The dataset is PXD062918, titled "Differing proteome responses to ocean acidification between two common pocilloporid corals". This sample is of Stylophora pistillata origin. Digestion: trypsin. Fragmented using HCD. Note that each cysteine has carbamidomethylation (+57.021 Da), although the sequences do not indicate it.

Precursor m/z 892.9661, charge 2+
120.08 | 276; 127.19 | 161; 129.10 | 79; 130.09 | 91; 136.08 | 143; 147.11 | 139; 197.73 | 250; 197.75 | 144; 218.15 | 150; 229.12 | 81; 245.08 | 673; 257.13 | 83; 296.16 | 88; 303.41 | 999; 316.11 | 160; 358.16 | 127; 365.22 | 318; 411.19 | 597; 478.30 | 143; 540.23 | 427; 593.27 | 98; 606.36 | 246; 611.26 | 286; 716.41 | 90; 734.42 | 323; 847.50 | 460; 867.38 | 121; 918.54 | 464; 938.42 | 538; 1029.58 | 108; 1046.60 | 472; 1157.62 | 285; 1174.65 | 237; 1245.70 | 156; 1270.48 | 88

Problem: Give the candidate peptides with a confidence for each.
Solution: (pyro)-QALDEAQQAIQQLFAK [secure, 99%]

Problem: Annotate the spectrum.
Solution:
- Imm-F, 120.08
- y1-H2O, 129.10
- y1-NH3, 130.09
- y1, 147.11
- y2, 218.15
- int LD, 229.12
- int DE, 245.08
- int QQ, 257.13
- b3, 296.16
- int DEA, 316.11
- int LDE, 358.16
- y3, 365.22
- b4, 411.19
- y4, 478.30
- b5, 540.23
- y5, 606.36
- b6, 611.26
- y6, 734.42
- y7, 847.50
- b8, 867.38
- y8, 918.54
- b9, 938.42
- y9-NH3, 1029.58
- y9, 1046.60
- y10-NH3, 1157.62
- y10, 1174.65
- y11, 1245.70

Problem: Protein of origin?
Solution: Vacuolar protein sorting-associated protein 53-like (VPS53, A0A2B4S5Y3), residues 104 to 119.

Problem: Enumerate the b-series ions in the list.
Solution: b3, b4, b5, b6, b8 and b9.

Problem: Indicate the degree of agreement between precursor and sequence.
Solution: Since the calculated m/z is 892.9625, the error works out to +4.0 ppm.

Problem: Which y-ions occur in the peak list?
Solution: y1, y2, y3, y4, y5, y6, y7, y8, y9, y10 and y11.